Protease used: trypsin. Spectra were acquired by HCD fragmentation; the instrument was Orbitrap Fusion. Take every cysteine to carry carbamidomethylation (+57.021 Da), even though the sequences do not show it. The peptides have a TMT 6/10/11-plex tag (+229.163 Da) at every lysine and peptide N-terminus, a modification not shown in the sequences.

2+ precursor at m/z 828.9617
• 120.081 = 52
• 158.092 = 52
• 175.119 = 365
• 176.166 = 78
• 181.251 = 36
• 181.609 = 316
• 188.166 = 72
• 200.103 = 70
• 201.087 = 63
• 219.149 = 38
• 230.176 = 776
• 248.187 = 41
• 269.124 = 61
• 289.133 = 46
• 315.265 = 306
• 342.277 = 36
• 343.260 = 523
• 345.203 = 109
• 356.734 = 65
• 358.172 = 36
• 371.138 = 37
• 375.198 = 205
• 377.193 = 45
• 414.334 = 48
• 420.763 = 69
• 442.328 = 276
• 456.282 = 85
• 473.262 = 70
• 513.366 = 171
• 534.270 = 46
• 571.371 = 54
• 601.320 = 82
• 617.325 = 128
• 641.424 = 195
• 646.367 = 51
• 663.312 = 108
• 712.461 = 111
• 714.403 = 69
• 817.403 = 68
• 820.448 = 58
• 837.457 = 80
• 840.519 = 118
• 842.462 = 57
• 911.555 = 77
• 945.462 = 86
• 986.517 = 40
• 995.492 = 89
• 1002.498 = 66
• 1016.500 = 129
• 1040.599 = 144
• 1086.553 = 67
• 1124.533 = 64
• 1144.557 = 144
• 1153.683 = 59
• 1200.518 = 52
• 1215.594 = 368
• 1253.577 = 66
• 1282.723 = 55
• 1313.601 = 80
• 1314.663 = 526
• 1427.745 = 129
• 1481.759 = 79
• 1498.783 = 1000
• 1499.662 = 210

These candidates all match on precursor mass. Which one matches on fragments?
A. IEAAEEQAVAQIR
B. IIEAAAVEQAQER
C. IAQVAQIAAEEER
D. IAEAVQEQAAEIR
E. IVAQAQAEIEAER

E, sequence IVAQAQAEIEAER.

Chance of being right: 0.99
Annotation:
y_12 1314.663
b_1 343.260
y_11 1215.594
y_1 175.119
a_1 315.265
b_2 442.328
y_3 375.198
b_4 641.424
b_3 513.366
b_8 1040.599
y_10 1144.557
y_9 1016.500
y_5 617.325
b_6 840.519
b_5 712.461
y_8 945.462
b_7 911.555
AQ internal 200.103
y_7 817.403
AE internal 201.087
b_9 1153.683
p-NH3^2 820.448
b_10 1282.723
y_1-NH3 158.092
a_2 414.334
y_3-NH3 358.172